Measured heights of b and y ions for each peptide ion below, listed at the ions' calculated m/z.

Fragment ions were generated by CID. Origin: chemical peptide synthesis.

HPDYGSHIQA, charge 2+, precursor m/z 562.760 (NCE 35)
218.114  235 = y2
235.119  588 = b2
331.198  118 = y3
350.146  59 = b3
388.190  59 = y7^2+
397.664  176 = b7^2+
445.704  235 = y8^2+
454.206  118 = b8^2+
468.257  59 = y4
494.230  705 = y9^2+
518.236  999 = b9^2+
555.289  118 = y5
775.373  235 = y7
794.322  353 = b7
890.400  588 = y8
907.406  470 = b8
987.453  470 = y9

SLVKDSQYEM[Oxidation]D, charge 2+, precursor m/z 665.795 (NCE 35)
201.123  37 = b2
272.160  24 = b5^2+
281.080  219 = y2
300.192  110 = b3
315.676  24 = b6^2+
410.123  134 = y3
428.287  49 = b4
461.237  24 = b8^2+
516.203  73 = y8^2+
525.759  73 = b9^2+
543.314  97 = b5
565.737  244 = y9^2+
573.186  512 = y4
599.276  999 = b10^2+
622.279  158 = y10^2+
630.346  207 = b6
701.245  61 = y5
758.404  560 = b7
788.277  61 = y6
903.304  183 = y7
921.468  329 = b8
1031.399  171 = y8
1050.510  512 = b9
1130.467  110 = y9

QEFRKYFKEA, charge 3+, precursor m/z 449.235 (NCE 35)
329.166  250 = y5^2+
347.193  250 = y3
405.177  999 = b3
426.722  333 = b6^2+
494.261  333 = y4
544.798  250 = y8^2+
564.303  83 = b8^2+
628.825  166 = b9^2+
657.324  416 = y5

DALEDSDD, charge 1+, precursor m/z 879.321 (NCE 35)
300.155  60 = b3
336.104  10 = y3
429.198  300 = b4
451.131  90 = y4
544.225  410 = b5
580.173  290 = y5
631.257  509 = b6
693.257  330 = y6
746.284  999 = b7
764.294  70 = y7

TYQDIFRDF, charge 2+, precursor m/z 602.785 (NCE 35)
265.118  270 = b2
281.113  170 = y2
292.645  30 = y4^2+
393.177  90 = b3
406.701  20 = y6^2+
437.214  440 = y3
462.732  140 = b7^2+
470.730  490 = y7^2+
508.204  190 = b4
520.246  400 = b8^2+
552.261  90 = y8^2+
584.283  999 = y4
621.288  240 = b5
697.367  230 = y5
768.356  140 = b6
812.394  599 = y6
924.457  370 = b7
940.452  919 = y7
1039.484  120 = b8

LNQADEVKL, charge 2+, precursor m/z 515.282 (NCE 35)
228.134  472 = b2
244.658  44 = y4^2+
260.197  758 = y2
356.193  252 = b3
359.265  241 = y3
401.719  165 = y7^2+
427.230  209 = b4
449.735  417 = b8^2+
458.740  351 = y8^2+
488.308  285 = y4
542.257  198 = b5
603.335  384 = y5
671.299  143 = b6
674.372  659 = y6
770.368  648 = b7
802.430  999 = y7
898.463  230 = b8
916.473  165 = y8

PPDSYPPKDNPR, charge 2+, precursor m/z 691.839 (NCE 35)
272.172  40 = y2
310.140  110 = b3
363.698  10 = y6^2+
386.215  260 = y3
397.172  30 = b4
412.225  90 = y7^2+
441.721  20 = b8^2+
501.242  30 = y4
537.272  40 = y9^2+
560.235  180 = b5
594.786  160 = y10^2+
604.783  20 = b11^2+
629.337  70 = y5
643.312  539 = y11^2+
657.288  40 = b6
726.389  90 = y6
823.442  999 = y7
882.436  40 = b8
986.505  70 = y8
997.463  320 = b9
1073.537  130 = y9
1111.505  40 = b10
1188.564  60 = y10
1208.558  10 = b11
1285.617  40 = y11

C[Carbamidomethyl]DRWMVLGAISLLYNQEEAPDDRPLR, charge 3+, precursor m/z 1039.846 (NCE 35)
328.696  999 = y5^2+
375.147  31 = b5^2+
385.256  343 = y3
386.209  94 = y6^2+
432.166  219 = b3
434.735  156 = y7^2+
470.254  437 = y8^2+
481.223  187 = b7^2+
509.733  62 = b8^2+
534.775  219 = y9^2+
541.357  812 = y4
545.252  125 = b9^2+
599.297  94 = y10^2+
601.794  94 = b10^2+
618.245  62 = b4
645.310  187 = b11^2+
656.384  500 = y5
701.852  94 = b12^2+
720.347  219 = y12^2+
749.286  187 = b5
758.394  62 = b13^2+
771.411  94 = y6
801.879  219 = y13^2+
848.354  281 = b6
858.421  219 = y14^2+
868.464  250 = y7
914.963  187 = y15^2+
939.501  125 = y8
958.479  250 = y16^2+
960.977  94 = b16^2+
961.438  937 = b7
1015.021  250 = y17^2+
1018.460  687 = b8
1025.498  375 = b17^2+
1050.540  125 = y18^2+
1068.543  250 = y9
1079.050  562 = y19^2+
1089.497  281 = b9
1090.019  156 = b18^2+
1125.538  187 = b19^2+
1135.592  500 = y20^2+
1185.127  437 = y21^2+
1197.586  125 = y10
1202.581  343 = b10
1231.578  156 = b21^2+
1250.647  531 = y22^2+
1289.613  375 = b11
1325.644  94 = y11
1343.687  812 = y23^2+
1367.142  593 = b23^2+
1402.697  187 = b12
1421.737  94 = y24^2+
1439.687  94 = y12
1472.210  718 = b25^2+
1479.250  62 = y25^2+
1515.781  250 = b13
1602.751  94 = y13
1678.844  156 = b14
1792.887  62 = b15

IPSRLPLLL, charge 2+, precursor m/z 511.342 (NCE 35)
211.144  30 = b2
227.642  20 = b4^2+
245.186  110 = y2
332.711  60 = b6^2+
389.253  420 = b7^2+
445.795  999 = b8^2+
455.323  859 = y4
567.361  100 = b5
568.407  40 = y5
664.414  50 = b6
777.498  450 = b7
811.540  90 = y7
890.582  140 = b8
908.593  70 = y8

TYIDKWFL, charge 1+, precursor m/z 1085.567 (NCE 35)
378.202  20 = b3
493.229  80 = b4
593.345  60 = y4
621.324  170 = b5
708.372  60 = y5
807.404  999 = b6
821.456  70 = y6
954.472  779 = b7